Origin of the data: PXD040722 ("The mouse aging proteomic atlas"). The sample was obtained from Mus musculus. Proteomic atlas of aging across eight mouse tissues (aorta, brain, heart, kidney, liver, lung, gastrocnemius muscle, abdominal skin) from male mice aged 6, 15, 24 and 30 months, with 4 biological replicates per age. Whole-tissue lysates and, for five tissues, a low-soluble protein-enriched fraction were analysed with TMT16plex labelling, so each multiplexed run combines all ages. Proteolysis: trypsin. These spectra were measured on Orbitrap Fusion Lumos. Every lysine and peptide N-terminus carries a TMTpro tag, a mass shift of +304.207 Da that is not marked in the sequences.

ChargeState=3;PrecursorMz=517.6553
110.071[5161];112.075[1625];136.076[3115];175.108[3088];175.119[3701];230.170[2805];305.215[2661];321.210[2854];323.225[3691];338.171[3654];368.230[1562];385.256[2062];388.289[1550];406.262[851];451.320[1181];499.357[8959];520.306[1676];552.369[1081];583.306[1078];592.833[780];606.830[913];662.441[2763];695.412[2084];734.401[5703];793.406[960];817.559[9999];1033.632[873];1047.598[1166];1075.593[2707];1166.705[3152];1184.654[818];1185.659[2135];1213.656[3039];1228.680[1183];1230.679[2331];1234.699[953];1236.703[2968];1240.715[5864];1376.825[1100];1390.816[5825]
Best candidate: TNVDKPLR (prob. 99%)
Modified residues: only the fixed ones
Elemental formula: C56[13C]14H121N15[15N]4O19
Mass error: +0.2 ppm
Explained intensity: 29%
Cleavages seen: 5 of 7
Source protein: Far upstream element-binding protein 2 (Khsrp, Q3U0V1)
Protein positions: 278-285
Organism: Mus musculus
Residues the ladder does not order: V3-D4, P6-L7
Fragment matches:
| m/z | ion |
|---|---|
| 175.119 | y1 |
| 305.215 | intact tag |
| 368.230 | y3-NH3 |
| 385.256 | y3 |
| 406.262 | b1 |
| 520.306 | b2 |
| 734.401 | b4 |
| 817.559 | y4 |
| 1166.705 | b5 |